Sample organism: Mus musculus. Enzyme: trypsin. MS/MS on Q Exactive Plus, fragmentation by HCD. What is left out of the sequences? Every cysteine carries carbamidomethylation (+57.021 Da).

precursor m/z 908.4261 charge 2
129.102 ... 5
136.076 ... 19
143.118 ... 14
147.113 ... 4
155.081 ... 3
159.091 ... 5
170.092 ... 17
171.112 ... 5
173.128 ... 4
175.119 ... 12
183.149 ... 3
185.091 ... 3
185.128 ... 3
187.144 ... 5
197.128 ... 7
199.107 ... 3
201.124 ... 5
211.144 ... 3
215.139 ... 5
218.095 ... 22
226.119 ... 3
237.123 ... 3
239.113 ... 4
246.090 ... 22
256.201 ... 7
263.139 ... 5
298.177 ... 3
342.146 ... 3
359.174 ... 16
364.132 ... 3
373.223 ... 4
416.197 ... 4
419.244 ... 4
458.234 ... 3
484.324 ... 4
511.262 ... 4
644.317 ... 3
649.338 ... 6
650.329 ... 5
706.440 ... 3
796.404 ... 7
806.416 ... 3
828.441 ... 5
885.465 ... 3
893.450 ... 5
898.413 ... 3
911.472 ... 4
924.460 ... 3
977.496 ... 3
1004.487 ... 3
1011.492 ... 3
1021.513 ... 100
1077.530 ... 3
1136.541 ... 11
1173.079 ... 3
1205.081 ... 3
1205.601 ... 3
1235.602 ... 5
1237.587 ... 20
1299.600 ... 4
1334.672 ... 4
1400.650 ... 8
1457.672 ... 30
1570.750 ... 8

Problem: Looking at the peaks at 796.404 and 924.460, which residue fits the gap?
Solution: The gap is 128.056, which matches glutamine (Q), residue mass 128.059.

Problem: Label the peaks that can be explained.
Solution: 175.119 (y1+ +R) | 419.244 (y3+ +LM) | 649.338 (y5+ +TE) | 796.404 (y6+ +F) | 924.460 (y7+ +Q) | 1021.513 (y8+ +P) | 511.262 (y8++) | 1136.541 (y9+ +D) | 1237.587 (y10+ +T) | 1400.650 (y11+ +Y) | 1457.672 (y12+ +G) | 1570.750 (y13+ +L) | 246.090 (b2+ +NM) | 359.174 (b3+ +L) | 416.197 (b4+ +G) | 1004.487 (y8-NH3+) | 342.146 (b3-NH3+) | 218.095 (a2+) | 143.118 (internal-LG-CO) | 171.112 (internal-LG) | 226.119 (internal-PQ) | 136.076 (imm(Y))

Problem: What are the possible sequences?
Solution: NMLGYTDPQFTELMR
P(correct): 99%
Other possibilities: n/a

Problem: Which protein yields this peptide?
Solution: Citrate synthase, mitochondrial (Cs, Q9CZU6), residues 242 to 256 (other genes whose proteins hold it: 1).

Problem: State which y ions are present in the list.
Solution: y1, y3, y5, y6, y7, y8, y9, y10, y11, y12 and y13.

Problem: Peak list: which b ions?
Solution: b2, b3 and b4.

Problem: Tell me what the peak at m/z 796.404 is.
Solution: The peak at m/z 796.404 is assigned to y6+, which represents the last 6 residues (FTELMR), charge 1+.